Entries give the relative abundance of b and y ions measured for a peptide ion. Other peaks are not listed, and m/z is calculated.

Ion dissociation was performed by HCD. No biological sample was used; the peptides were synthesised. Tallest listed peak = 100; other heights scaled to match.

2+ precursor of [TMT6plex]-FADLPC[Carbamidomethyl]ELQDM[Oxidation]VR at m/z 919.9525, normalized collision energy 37
175.119 16 y1
274.187 6 y2
377.239 22 b1
421.223 5 y3
448.276 12 b2
563.303 100 b3
676.387 35 b4
773.440 2 b5
777.392 1 y6
933.470 4 b6
1062.513 10 b7
1163.518 3 y9
1175.597 5 b8
1276.602 2 y10
1303.655 2 b9
1418.682 4 b10

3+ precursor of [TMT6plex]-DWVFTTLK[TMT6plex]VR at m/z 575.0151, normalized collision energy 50
175.119 51 y1
274.187 7 y2
345.197 100 b1
531.276 72 b2
630.345 44 b3
631.445 3 y3
744.529 5 y4
777.413 12 b4
845.577 3 y5
878.461 5 b5
946.625 7 y6
979.509 2 b6
1093.693 8 y7
1192.761 2 y8

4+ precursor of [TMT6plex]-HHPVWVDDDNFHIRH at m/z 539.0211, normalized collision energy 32
156.077 43 y1
213.135 2 y3 2+
252.648 18 b2 2+
281.664 9 y4 2+
301.174 12 b3 2+
312.178 15 y2
350.708 32 b4 2+
355.198 5 y5 2+
367.229 50 b1
412.220 9 y6 2+
425.262 24 y3
443.748 9 b5 2+
469.733 8 y7 2+
493.282 6 b6 2+
504.288 100 b2
527.247 8 y8 2+
550.599 13 y13 3+
550.796 6 b7 2+
562.321 22 y4
584.760 11 y9 2+
608.309 7 b8 2+
634.294 22 y10 2+
665.823 13 b9 2+
700.409 8 b4
709.389 6 y5
722.844 14 b10 2+
727.334 47 y11 2+
776.868 9 y12 2+
823.432 6 y6
825.395 4 y13 2+
886.489 2 b5
938.459 3 y7
1053.486 2 y8
1168.513 11 y9
1267.581 5 y10

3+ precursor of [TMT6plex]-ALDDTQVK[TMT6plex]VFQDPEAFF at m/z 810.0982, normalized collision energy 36
166.086 9 y1
301.207 7 b1
313.155 16 y2
414.291 6 b2
529.318 13 b3
610.287 4 y5
644.345 20 b4
665.393 56 b8 2+
714.927 42 b9 2+
745.393 6 b5
788.461 27 b10 2+
852.490 28 b11 2+
873.452 14 b6
910.004 100 b12 2+
958.530 3 b13 2+
972.520 6 b7
1023.051 23 b14 2+
1058.570 11 b15 2+

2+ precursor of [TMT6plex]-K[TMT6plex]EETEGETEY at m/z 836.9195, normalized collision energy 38
182.081 17 y1
311.124 2 y2
538.305 46 b5 2+
566.816 44 b6 2+
587.428 13 b1
631.337 100 b7 2+
681.861 34 b8 2+
716.471 8 b2
746.383 38 b9 2+
845.513 12 b3
946.561 5 b4
1075.604 8 b5
1132.625 9 b6
1261.668 11 b7

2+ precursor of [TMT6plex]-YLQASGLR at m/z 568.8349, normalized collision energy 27
175.119 100 y1
345.224 7 y3
393.234 45 b1
503.294 8 y5
506.318 25 b2
631.352 23 y6
634.376 25 b3
705.413 15 b4
744.436 41 y7
792.445 17 b5
849.467 40 b6
962.551 39 b7

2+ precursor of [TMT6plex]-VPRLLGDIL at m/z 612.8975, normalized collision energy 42
132.102 6 y1
245.186 5 y2
329.239 40 b1
348.242 2 b4 2+
404.784 1 b5 2+
433.295 3 b6 2+
490.808 100 b7 2+
547.350 2 b8 2+
582.393 1 b3
896.556 15 y8
980.609 6 b7

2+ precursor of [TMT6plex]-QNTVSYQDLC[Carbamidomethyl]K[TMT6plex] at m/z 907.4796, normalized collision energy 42
358.229 100 b1
376.276 66 y1
472.272 73 b2
536.306 55 y2
573.319 90 b3
649.390 60 y3
672.388 41 b4
759.420 34 b5
764.417 21 y4
892.476 12 y5
922.483 8 b6
1050.542 6 b7
1055.539 8 y6
1142.571 13 y7
1165.569 17 b8
1241.640 2 y8

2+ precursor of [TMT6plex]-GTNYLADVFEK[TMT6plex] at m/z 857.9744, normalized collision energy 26
287.192 9 b1
376.276 64 y1
388.239 14 b2
502.282 16 b3
505.318 22 y2
652.387 34 y3
664.358 2 y9 2+
665.346 29 b4
751.455 100 y4
778.430 36 b5
866.482 26 y5
937.519 36 y6
964.494 91 b7
1050.603 21 y7
1063.562 23 b8
1210.631 10 b9
1213.667 9 y8
1327.710 8 y9
1339.673 25 b10
1428.757 5 y10

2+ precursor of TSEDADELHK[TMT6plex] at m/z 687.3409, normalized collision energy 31
189.087 8 b2
376.276 52 y1
435.748 12 y5 2+
471.266 52 y6 2+
513.335 100 y2
528.780 32 y7 2+
593.301 39 y8 2+
626.419 37 y3
636.817 17 y9 2+
748.263 10 b7
755.461 30 y4
870.488 31 y5
998.406 11 b9

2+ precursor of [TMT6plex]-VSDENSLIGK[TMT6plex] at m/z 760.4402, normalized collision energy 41
329.239 50 b1
376.276 26 y1
416.271 19 b2
433.297 100 y2
531.298 89 b3
546.381 47 y3
659.465 20 y4
660.340 31 b4
774.383 42 b5
861.415 74 b6
974.499 50 b7
989.583 19 y7
1087.583 27 b8
1104.610 5 y8
1144.605 8 b9
1191.642 24 y9

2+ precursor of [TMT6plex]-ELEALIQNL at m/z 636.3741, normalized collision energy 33
132.102 6 y1
246.145 14 y2
359.213 4 b1
374.203 6 y3
472.297 3 b2
601.339 12 b3
672.377 54 b4
785.461 100 b5
898.545 40 b6
1026.603 10 b7